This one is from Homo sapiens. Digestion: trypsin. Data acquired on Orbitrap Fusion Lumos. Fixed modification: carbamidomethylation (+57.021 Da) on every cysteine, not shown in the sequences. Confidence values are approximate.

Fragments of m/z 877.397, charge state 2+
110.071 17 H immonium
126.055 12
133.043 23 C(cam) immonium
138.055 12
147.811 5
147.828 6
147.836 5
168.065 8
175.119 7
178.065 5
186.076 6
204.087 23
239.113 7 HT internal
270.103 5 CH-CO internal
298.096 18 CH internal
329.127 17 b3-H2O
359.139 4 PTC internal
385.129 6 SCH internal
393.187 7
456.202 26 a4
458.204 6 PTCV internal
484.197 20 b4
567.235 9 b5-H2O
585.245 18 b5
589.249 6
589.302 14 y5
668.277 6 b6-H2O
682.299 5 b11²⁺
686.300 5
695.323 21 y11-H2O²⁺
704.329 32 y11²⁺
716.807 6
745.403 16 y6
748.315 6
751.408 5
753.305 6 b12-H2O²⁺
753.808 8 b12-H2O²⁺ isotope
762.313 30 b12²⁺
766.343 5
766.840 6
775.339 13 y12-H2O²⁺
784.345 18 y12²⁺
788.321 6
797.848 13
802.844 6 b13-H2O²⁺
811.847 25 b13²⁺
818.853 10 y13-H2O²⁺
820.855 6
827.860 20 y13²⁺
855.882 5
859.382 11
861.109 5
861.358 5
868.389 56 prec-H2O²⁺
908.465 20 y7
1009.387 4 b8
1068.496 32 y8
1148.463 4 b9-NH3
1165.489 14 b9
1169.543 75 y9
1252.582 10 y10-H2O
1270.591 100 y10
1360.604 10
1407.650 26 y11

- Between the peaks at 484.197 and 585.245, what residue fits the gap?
  The spacing comes out at 101.048. That corresponds to threonine (T), residue mass 101.048.

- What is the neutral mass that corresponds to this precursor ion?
  The value is 1752.779 Da, the product of (m/z − 1.00728) and 2.

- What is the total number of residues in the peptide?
  14 residues long.

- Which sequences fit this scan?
  * VSCHTTCYRPTCVI [firm, 99%]

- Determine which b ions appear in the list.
  b4, b5, b8, b9, b11, b12 and b13.